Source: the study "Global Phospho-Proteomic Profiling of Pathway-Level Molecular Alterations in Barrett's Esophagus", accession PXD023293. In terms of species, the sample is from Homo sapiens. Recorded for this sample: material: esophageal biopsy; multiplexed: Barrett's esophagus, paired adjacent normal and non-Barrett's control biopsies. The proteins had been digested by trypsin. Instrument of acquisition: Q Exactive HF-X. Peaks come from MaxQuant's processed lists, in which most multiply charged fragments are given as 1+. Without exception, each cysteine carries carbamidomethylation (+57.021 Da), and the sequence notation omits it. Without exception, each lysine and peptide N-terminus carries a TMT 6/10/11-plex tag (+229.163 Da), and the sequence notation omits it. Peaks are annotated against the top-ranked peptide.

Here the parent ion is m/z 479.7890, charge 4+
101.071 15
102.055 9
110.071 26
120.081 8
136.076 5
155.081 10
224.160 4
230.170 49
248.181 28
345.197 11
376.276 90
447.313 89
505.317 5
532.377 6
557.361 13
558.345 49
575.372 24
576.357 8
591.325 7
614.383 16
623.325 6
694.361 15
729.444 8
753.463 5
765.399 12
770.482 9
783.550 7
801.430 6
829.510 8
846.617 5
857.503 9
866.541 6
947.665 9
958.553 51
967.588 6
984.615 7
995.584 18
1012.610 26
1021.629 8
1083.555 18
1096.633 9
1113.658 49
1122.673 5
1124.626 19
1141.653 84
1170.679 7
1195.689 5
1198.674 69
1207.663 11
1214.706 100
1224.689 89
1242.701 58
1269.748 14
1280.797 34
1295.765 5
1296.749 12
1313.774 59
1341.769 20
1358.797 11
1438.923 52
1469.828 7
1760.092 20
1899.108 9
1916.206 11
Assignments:
376.276	y1+
447.313	y2+
224.160	y2++
575.372	y3+
614.383	b3+
770.482	b4+
1012.610	b6+
1141.653	b7+
1242.701	b8+
1341.769	b9+
1469.828	b10+
557.361	y3-H2O+
558.345	y3-NH3+
753.463	b4-NH3+
866.541	b5-NH3+
995.584	b6-NH3+
1124.626	b7-NH3+
1224.689	b8-H2O+
984.615	a6+
1113.658	a7+
1214.706	a8+
1313.774	a9+
101.071	imm Q
102.055	imm E
230.170	intact tag
Match: RLDRLEETVQAK
Match confidence: 99%
Alternatives: nothing close
Elemental formula: C77[13C]8H148N22[15N]2O25 | Protein: Coronin-1A (CORO1A, P31146) | Residues: 450-461 | Protein's organism: Homo sapiens | Measured neutral mass: 1915.127 Da